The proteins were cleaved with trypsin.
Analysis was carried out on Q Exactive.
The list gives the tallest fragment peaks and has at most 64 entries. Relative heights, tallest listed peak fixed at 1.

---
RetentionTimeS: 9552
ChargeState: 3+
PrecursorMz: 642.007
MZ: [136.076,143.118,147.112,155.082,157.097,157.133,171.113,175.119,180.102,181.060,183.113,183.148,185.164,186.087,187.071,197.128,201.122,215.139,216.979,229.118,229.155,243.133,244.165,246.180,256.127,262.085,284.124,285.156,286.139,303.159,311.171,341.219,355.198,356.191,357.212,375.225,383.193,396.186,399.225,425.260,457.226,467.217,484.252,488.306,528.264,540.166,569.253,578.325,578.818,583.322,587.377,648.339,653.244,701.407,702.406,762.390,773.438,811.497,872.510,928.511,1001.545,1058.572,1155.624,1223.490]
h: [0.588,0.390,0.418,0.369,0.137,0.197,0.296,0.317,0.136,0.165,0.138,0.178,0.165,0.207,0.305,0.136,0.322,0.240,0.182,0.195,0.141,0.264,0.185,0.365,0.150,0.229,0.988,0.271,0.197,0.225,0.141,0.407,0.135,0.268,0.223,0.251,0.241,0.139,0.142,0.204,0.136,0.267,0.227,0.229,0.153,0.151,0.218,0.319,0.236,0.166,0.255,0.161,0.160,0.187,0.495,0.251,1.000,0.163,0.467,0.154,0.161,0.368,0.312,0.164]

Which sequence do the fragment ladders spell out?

The precursor appears at m/z 642.007 with charge 3+; its neutral mass is 1922.999 Da.

y ladder (C-terminus first), start = water + proton (19.018):
y1 147.112: +128.094 = K
y2 246.180: +99.068 = V
y3 375.225: +129.045 = E
y4 488.306: +113.081 = L/I
y5 587.377: +99.071 = V
y6 702.406: +115.029 = D
y7 773.438: +71.032 = A
y8 872.510: +99.072 = V
y9 1001.545: +129.035 = E
y10 1058.572: +57.027 = G
y11 1155.624: +97.052 = P
Gap between the last y ion and the whole peptide (MH+): 768.38 = a stretch that the mass alone does not identify

b ions in order from the N-terminus, measured from a proton (1.007):
b2 171.113: +170.106 = tentatively A + V, or G + L/I, order unknown
b3 285.156: +114.043 = N
b4 356.191: +71.035 = A
b? 484.252: +128.061 = tentatively Q, or A + G, order unknown
b? 583.322: +99.070 = V

b 583.322 plus y 1155.624 differs from the neutral mass plus two protons by 186.07 = tentatively W, or A + D, or E + G, order unknown

Putting the steps together: [gap 170.106]NA[gap 128.061]V[gap 186.07]PGEVADVLEVK. This is not a full sequence. L stands for leucine or isoleucine, which have the same mass.

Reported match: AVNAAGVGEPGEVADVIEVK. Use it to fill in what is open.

170.106 Da is AV, whose residues add up to 170.106.
128.061 Da is AG, whose residues add up to 128.059.
186.07 Da is GE, whose residues add up to 186.064.
Peptide mass: 1922.995 Da (calculated).

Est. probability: 0.99
Peak annotations: 143.118 = a2, 147.112 = y1, 155.082 = internal PG, 157.097 = internal GV, 171.113 = b2, 186.087 = internal NA, 187.071 = internal GE, 201.122 = internal EV-CO, 215.139 = internal IE-CO, 229.118 = internal EV, 229.155 = y2-NH3, 243.133 = internal IE, 246.180 = y2, 284.124 = internal GEP, 285.156 = b3, 286.139 = internal VGE, 356.191 = b4, 357.212 = y3-H2O, 375.225 = y3, 383.193 = internal VGEP, 399.225 = internal ADVI, 457.226 = internal DVIE, 467.217 = b6-NH3, 484.252 = b6, 488.306 = y4, 569.253 = internal PGEVAD, 578.325 = y11²⁺, 583.322 = b7, 587.377 = y5, 702.406 = y6, 773.438 = y7, 872.510 = y8, 1001.545 = y9, 1058.572 = y10, 1155.624 = y11